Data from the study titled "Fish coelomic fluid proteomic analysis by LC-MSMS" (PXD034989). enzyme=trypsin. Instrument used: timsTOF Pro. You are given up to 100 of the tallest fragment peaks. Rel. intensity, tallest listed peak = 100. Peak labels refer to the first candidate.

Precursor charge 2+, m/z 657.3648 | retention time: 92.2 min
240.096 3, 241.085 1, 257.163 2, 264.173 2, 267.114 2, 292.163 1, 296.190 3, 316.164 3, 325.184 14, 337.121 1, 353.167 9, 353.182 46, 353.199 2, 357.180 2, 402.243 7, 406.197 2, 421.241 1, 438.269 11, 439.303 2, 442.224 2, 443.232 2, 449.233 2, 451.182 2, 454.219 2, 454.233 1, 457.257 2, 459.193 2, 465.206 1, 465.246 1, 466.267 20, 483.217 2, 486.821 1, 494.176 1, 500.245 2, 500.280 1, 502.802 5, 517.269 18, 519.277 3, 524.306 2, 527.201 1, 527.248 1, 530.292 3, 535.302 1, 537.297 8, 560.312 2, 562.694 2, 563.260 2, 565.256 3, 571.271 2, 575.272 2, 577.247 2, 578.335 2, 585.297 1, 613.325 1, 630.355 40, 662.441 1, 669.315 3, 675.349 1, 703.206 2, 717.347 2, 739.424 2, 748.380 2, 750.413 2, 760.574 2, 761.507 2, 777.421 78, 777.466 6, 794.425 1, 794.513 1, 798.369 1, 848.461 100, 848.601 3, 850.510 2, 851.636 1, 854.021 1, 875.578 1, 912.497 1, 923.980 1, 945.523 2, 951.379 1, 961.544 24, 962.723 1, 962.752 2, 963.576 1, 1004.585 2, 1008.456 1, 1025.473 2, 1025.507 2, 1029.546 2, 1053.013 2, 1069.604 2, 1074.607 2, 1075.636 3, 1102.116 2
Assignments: {"b2": 240.096, "y2-NH3": 257.163, "a3": 325.184, "b3": 353.182, "y3": 402.243, "a4": 438.269, "b4-NH3": 449.233, "b4": 466.267, "y4-NH3": 500.245, "y4": 517.269, "b5": 537.297, "y5-NH3": 613.325, "y5": 630.355, "y6": 777.421, "y7": 848.461, "y8": 961.544}
Interpretation: (pyro)-QQIIAFIDQVR
Estimated probability: 99%
Also possible: none close
Elemental formula: C60H96N16O17 | Mass error: +0.8 ppm | Intensity explained: 72% | Bond coverage: 7 of 10 | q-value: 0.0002 | Measured neutral mass: 1312.715 Da